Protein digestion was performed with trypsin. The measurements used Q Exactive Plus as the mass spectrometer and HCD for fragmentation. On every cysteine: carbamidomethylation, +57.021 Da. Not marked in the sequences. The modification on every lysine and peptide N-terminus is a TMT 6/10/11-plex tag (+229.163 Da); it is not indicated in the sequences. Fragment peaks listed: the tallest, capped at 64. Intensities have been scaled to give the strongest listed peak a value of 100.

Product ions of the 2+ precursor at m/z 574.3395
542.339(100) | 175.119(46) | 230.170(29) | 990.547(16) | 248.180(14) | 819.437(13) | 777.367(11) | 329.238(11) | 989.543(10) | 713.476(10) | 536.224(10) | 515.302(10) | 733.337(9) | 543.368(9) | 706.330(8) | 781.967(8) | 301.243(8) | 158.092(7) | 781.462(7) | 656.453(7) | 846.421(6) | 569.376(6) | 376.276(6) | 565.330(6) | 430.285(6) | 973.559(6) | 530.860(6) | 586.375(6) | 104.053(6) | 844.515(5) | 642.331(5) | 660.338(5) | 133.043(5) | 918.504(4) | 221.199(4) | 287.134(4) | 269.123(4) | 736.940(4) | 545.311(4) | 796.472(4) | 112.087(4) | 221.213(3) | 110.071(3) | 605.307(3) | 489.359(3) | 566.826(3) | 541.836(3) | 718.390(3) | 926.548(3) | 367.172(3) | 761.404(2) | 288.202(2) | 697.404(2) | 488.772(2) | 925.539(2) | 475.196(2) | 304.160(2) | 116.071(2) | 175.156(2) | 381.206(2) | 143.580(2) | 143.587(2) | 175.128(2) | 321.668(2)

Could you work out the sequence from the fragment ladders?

Neutral precursor mass: 1146.664 Da, from m/z 574.3395 at charge 2+.

y ions read from the C-terminal end; the starting point is water plus a proton (19.018):
y1 175.119: +156.101 = R
y2 304.160: +129.041 = E
y 605.307: +301.147 = a gap (residues unknown)
y 718.390: +113.083 = L/I
y 819.437: +101.047 = T
Gap between the last y ion and the whole peptide (MH+): 328.23 = V with the terminal +229.16

Reading from the N-terminal end, the b series starts at a proton (1.007):
b1 329.238: +328.231 = V with the terminal +229.16
b2 430.285: +101.047 = T
b3 543.368: +113.083 = L/I
b4 656.453: +113.085 = L/I
b5 713.476: +57.023 = G
b6 844.515: +131.039 = M
b7 973.559: +129.044 = E
From the final b ion to the full peptide (MH+, water subtracted): 156.10 = R

Matched to VTIIGMER, 1146.663 Da calc. Caveat: nothing in these steps tells L from I.

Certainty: secure, 99%
Fragment matches: 104.05 immonium M; 112.09 immonium R-NH3; 158.09 y1-NH3; 175.12 y1; 230.17 intact tag; 287.13 y2-NH3; 301.24 a1; 304.16 y2; 329.24 b1; 430.29 b2; 475.20 y4-NH3; 543.37 b3; 565.33 p-H2O++; 605.31 y5; 656.45 b4; 713.48 b5; 718.39 y6; 819.44 y7; 844.52 b6; 973.56 b7
Looks chimeric with: DEVCLVAGIGCSGR (3+, m/z 574.62): 536.22 y5; 706.33 y7; 733.34 b4; 777.37 y8; 846.42 b5